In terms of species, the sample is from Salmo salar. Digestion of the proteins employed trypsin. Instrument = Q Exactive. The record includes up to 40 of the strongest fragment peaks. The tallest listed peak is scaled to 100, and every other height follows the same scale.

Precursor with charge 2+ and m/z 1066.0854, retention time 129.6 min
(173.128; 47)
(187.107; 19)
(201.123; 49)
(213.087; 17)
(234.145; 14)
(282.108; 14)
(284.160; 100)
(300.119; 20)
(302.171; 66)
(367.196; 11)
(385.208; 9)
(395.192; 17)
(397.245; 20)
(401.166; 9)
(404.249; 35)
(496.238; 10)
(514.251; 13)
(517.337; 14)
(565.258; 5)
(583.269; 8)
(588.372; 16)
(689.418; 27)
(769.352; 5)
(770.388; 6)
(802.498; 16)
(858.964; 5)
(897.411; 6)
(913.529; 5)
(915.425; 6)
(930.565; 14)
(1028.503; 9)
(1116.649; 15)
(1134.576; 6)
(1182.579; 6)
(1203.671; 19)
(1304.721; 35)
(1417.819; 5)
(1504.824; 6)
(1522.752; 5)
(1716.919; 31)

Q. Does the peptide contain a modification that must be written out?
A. No modifications to list.

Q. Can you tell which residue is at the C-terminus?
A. Lysine (K)

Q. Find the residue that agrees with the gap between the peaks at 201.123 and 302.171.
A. The interval measures 101.048 and matches threonine (T), residue mass 101.048.

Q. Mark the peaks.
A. [(234.145, "y_2 +SK"), (404.249, "y_4 +GL"), (517.337, "y_5 +I"), (588.372, "y_6 +A"), (689.418, "y_7 +T"), (802.498, "y_8 +I"), (930.565, "y_9 +Q"), (1116.649, "y_10 +W"), (1203.671, "y_11 +S"), (1304.721, "y_12 +T"), (1417.819, "y_13 +I"), (1504.824, "y_14 +S"), (1716.919, "y_16 +PD"), (858.964, "y_16²⁺"), (201.123, "b_2 +SI"), (302.171, "b_3 +T"), (913.529, "y_9-NH3"), (284.160, "b_3-H2O"), (397.245, "b_4-H2O"), (173.128, "a_2"), (213.087, "int(PD)"), (282.108, "int(PDS-H2O)"), (300.119, "int(PDS)"), (514.251, "int(PDSIT)")]

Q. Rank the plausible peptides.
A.
1) SITLPDSITSWQITAIGLSK	very high, 99%

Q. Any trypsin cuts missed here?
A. It has none.

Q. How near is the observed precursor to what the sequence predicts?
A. Referenced to the computed m/z of 1066.0859, the error is -0.5 ppm.

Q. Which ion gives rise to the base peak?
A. m/z 284.160: b_3-H2O, the first 3 residues (SIT), charge 1+ after loss of water.

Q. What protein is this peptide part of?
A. LOW QUALITY PROTEIN: complement C3 (LOC106586139, A0A1S3PMF1), residues 781 to 800.